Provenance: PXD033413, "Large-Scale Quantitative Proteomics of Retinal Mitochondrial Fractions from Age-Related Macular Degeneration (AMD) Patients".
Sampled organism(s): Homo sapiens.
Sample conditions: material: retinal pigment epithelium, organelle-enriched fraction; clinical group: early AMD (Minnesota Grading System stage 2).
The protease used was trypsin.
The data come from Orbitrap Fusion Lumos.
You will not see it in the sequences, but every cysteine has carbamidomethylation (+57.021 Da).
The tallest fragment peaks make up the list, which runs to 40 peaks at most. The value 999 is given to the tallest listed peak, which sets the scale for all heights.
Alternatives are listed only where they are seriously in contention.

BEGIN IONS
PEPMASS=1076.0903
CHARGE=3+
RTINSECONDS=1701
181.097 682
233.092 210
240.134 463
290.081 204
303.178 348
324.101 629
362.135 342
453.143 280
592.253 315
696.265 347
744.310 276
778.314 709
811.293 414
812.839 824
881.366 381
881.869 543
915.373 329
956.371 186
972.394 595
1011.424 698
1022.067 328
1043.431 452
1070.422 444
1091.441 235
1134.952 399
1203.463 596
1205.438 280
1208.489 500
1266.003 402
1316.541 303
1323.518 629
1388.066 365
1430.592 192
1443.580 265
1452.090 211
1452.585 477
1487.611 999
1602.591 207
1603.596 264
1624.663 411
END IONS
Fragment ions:
internal-CE	290.08
y3	303.18
b2	324.10
b3	453.14
y5	592.25
b5	696.27
y14^2	744.31
y7	778.31
b6	811.29
y15^2	812.84
y16^2	881.37
y16^2 isotope	881.87
y8	915.37
y9	972.39
y18^2	1011.42
y10	1043.43
precursor-NH3^3	1070.42
y19^2	1091.44
y20^2	1134.95
y11	1203.46
y21^2	1208.49
y22^2	1266.00
y12	1316.54
y23^2	1323.52
y13	1430.59
y25-NH3^2	1443.58
y25^2	1452.09
y25^2 isotope	1452.59
y14	1487.61
b12	1602.59
b12 isotope	1603.60
y15	1624.66
Top candidate: YCEKDDFSCPYHHGNLCAGHGECEAGR, 99%
Mods: only the fixed ones | Precursor mass error: -1.7 ppm | Matched intensity: 83% | Backbone bonds with an ion: 20 of 26 | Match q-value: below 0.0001 | Protein: Integrin beta-8 (ITGB8, P26012) | Location: 545-571 | Species: Homo sapiens | Measured neutral mass: 3225.249 Da